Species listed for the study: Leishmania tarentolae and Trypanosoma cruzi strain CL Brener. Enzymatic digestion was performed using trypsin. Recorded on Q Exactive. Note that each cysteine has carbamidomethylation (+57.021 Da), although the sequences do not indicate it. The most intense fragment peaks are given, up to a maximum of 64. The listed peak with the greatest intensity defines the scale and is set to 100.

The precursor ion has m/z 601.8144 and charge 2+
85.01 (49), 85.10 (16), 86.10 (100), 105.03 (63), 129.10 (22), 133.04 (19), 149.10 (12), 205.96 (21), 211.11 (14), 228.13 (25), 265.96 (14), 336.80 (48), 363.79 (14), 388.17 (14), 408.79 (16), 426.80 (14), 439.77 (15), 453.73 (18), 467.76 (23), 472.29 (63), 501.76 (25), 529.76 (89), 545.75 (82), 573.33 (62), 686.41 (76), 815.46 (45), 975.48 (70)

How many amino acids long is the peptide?
Residue count: 10.

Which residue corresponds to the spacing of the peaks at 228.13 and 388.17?
Gap: 160.04 | Match: cysteine (C) with carbamidomethylation | Residue mass: 160.03

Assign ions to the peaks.
86.10 is imm L/I | 133.04 is imm C(cam) | 211.11 is b2-NH3 | 228.13 is b2 | 388.17 is b3 | 472.29 is y4 | 573.33 is y5 | 686.41 is y6 | 815.46 is y7 | 975.48 is y8

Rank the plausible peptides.
LNCEITPLSR [firm]

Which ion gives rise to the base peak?
The peak at m/z 86.10 belongs to imm L/I, i.e. the immonium ion of leucine or isoleucine.

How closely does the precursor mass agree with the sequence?
Theory gives m/z 601.8135; the error is then +1.4 ppm.

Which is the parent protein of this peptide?
Poly [ADP-ribose] polymerase (Tc00.1047053510173.90, Q4DB33, Trypanosoma cruzi), residues 393 to 402; the same sequence is also encoded elsewhere (other genes: 1).

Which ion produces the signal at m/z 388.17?
Ion: b3. m/z: 388.17. Corresponds to the first 3 residues (LNC), charge 1+.